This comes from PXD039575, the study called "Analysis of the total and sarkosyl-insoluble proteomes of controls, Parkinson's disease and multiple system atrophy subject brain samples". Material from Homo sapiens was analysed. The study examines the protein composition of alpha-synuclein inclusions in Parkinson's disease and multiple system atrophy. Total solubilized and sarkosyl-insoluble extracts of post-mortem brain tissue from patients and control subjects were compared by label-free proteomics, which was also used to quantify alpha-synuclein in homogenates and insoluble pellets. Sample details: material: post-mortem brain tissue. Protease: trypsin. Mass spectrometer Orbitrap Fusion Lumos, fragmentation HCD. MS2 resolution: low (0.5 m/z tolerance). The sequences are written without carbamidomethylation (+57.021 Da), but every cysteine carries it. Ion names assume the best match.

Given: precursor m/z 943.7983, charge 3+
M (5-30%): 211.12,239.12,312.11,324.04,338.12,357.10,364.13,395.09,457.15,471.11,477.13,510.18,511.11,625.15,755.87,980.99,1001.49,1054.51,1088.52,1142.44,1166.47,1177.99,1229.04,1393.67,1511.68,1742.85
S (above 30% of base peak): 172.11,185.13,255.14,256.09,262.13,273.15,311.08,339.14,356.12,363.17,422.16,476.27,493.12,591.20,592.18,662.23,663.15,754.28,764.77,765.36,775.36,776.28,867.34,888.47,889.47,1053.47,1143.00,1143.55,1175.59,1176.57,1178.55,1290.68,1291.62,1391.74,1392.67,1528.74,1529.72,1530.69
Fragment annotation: 262.13 y2+ +DK, 363.17 y3+ +T, 476.27 y4+ +I, 239.12 y4++, 591.20 y5+ +D, 662.23 y6+ +A, 775.36 y7+ +L, 888.47 y8+ +L, 1001.49 y9+ +L, 1088.52 y10+ +S, 1175.59 y11+ +S, 1290.68 y12+ +D, 1391.74 y13+ +T, 1528.74 y14+ +H, 764.77 y14++, 1742.85 y16+ +TI, 980.99 y18++ +FA, 1143.00 y20++ +CY, 1178.55 y21++ +A, 1229.04 y22++ +T, 172.11 b2+ +NG, 273.15 b3+ +T, 755.87 y14-H2O++, 255.14 b3-H2O+, 356.12 b4-H2O+, 457.15 b5-H2O+, 1511.68 a14+ or y14-NH3+, 364.13 y3+ isotope, 477.13 y4+ isotope, 592.18 y5+ isotope, 663.15 y6+ isotope, 776.28 y7+ isotope, 1176.57 y11+ isotope, 1291.62 y12+ isotope, 1392.67 y13+ isotope, 1529.72 y14+ isotope
Candidates, best first:
* NGTTTACYFATIHTDSSLLLADITDK - 99%
Matched intensity: 66% | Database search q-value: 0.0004 | Species: Homo sapiens | Neutral mass: 2828.373 Da | Order not fixed by the main ion series: N1-G2, C7-Y8, F9-A10, T11-I12, D25-K26